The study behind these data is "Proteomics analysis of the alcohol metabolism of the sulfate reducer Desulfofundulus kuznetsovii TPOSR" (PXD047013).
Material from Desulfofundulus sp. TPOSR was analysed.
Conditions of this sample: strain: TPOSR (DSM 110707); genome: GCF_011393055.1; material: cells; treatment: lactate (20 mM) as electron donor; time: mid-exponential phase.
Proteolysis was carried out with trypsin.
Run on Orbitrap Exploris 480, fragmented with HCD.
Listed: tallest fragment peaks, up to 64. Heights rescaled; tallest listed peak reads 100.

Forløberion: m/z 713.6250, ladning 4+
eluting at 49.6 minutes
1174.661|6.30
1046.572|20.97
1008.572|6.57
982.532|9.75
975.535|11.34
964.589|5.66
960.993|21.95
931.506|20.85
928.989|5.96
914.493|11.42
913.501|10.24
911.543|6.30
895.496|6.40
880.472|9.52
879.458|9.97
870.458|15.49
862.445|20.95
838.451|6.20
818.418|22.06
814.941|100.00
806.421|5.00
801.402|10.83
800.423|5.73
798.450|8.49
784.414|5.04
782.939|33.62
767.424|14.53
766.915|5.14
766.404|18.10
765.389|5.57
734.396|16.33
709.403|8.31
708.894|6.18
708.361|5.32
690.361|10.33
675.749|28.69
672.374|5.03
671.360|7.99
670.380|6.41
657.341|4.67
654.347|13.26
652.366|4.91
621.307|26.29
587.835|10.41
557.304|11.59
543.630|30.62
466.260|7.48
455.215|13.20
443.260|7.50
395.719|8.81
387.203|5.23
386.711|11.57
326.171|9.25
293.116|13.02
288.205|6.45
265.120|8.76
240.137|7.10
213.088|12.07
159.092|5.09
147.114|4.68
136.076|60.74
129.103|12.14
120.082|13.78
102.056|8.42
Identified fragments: y2 = 288.21 | y5 = 621.31 | y6 = 734.40 | y7 = 862.45 | y8 = 975.54 | y9 = 1046.57 | y10 = 1174.66 | y10^2+ = 587.84 | y11^2+ = 652.37 | y12^2+ = 708.89 | y13^2+ = 766.40 | y14^2+ = 814.94 | y14^3+ = 543.63 | y15^2+ = 879.46 | y16^2+ = 960.99 | b5 = 671.36 | b6 = 818.42 | b7 = 931.51 | b7^2+ = 466.26 | y5-64 = 557.30 | y7-64 = 798.45 | y14-64^2+ = 782.94 | y14-17^2+ = 806.42 | y15-18^2+ = 870.46 | y16-64^2+ = 928.99 | b6-18 = 800.42 | b6-17 = 801.40 | b7-18 = 913.50 | b7-17 = 914.49 | internal PD = 213.09 | internal YE-28 = 265.12 | internal YE = 293.12 | internal PDL = 326.17 | internal EPDL = 455.22 | internal PDLEKA = 654.35 | imm E = 102.06 | imm F = 120.08 | imm Y = 136.08 | imm W = 159.09
Putative peptide: QIKDWFIYEPDLEKAIQLGM[Oxidation]ELR (99%)
Mods: oxidation on M20
Elemental formula: C131H203N31O38S
Mass error: +2.9 ppm
Matched intensity: 76%
Backbone bonds with an ion: 15 of 22
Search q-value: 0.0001
Residues whose order the peaks leave open: Q1-W5, G19-E21, L22-R23